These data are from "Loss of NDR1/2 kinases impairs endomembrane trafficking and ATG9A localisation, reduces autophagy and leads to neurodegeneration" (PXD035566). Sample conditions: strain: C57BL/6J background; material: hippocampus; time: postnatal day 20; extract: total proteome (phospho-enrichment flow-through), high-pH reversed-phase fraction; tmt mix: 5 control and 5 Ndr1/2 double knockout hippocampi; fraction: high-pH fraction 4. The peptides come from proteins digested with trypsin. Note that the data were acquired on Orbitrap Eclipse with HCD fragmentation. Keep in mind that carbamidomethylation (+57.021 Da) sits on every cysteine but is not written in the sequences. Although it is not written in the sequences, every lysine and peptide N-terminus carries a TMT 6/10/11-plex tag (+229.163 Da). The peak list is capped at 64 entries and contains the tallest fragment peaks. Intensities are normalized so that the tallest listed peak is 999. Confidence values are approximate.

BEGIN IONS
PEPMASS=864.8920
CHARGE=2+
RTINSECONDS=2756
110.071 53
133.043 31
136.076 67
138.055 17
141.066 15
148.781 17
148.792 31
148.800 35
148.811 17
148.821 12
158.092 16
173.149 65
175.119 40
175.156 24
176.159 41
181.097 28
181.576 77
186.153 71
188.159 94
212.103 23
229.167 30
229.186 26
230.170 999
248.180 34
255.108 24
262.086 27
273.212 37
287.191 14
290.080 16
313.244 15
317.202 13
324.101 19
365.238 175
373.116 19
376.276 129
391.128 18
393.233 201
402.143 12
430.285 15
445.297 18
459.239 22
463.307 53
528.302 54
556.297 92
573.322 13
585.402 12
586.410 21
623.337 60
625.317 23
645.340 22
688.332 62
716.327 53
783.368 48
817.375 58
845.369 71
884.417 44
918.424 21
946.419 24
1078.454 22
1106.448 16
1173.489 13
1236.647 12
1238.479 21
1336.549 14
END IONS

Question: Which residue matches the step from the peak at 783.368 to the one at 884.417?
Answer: The residue mass of threonine (T) is 101.048, which matches the gap of 101.049.

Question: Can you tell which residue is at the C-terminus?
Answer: It is lysine (K).

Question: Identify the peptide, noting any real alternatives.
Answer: YYCETCCSK
Conf.: 0.99

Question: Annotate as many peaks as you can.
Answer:
Imm-C(cam)	133.04
Imm-Y	136.08
tag ion	230.17
a1+	365.24
internal-CET-H2O	373.12
y1+	376.28
internal-CET	391.13
b1+	393.23
y2-H2O+	445.30
y2+	463.31
a2+	528.30
b2+	556.30
y3+	623.34
a3+	688.33
b3+	716.33
y4+	783.37
a4+	817.38
b4+	845.37
y5+	884.42
a5+	918.42
b5+	946.42
a6+	1078.45
b6+	1106.45
y7+	1173.49
y8+	1336.55